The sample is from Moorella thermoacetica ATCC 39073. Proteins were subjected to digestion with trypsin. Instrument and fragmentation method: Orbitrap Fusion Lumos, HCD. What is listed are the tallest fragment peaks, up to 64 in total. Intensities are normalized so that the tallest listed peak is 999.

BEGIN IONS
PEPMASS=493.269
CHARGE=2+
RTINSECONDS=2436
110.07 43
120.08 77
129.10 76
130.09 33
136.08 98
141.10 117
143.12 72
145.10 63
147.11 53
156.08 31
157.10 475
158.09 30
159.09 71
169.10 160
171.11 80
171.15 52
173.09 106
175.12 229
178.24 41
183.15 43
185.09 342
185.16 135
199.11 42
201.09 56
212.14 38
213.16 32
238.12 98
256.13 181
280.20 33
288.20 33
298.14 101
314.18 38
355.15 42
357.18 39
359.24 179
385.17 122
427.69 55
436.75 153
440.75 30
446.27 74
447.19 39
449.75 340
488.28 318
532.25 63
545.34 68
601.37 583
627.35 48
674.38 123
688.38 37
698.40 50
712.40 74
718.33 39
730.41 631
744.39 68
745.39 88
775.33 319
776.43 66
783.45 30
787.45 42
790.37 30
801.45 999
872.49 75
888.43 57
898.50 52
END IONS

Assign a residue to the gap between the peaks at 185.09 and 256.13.
The step is 71.04; alanine (A) has residue mass 71.04 and matches it.

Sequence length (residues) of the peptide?
9 amino acid residues.

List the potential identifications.
* SPAELEALR | 99%

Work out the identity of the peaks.
141.10 -> int. PA-CO | 157.10 -> a2 | 158.09 -> y1-NH3 | 169.10 -> int. PA | 173.09 -> int. AE-CO | 175.12 -> y1 | 185.09 -> b2 | 201.09 -> int. AE | 238.12 -> b3-H2O | 256.13 -> b3 | 288.20 -> y2 | 298.14 -> int. PAE | 357.18 -> a4 | 359.24 -> y3 | 385.17 -> b4 | 440.75 -> y8-H2O 2+ | 449.75 -> y8 2+ | 488.28 -> y4 | 601.37 -> y5 | 712.40 -> y6-H2O | 730.41 -> y6 | 801.45 -> y7 | 898.50 -> y8
Further peaks fit a co-eluting peptide: IPTEVLTGR (2+, m/z 493.29): 446.27 -> y4 | 545.34 -> y5 | 674.38 -> y6 | 872.49 -> y8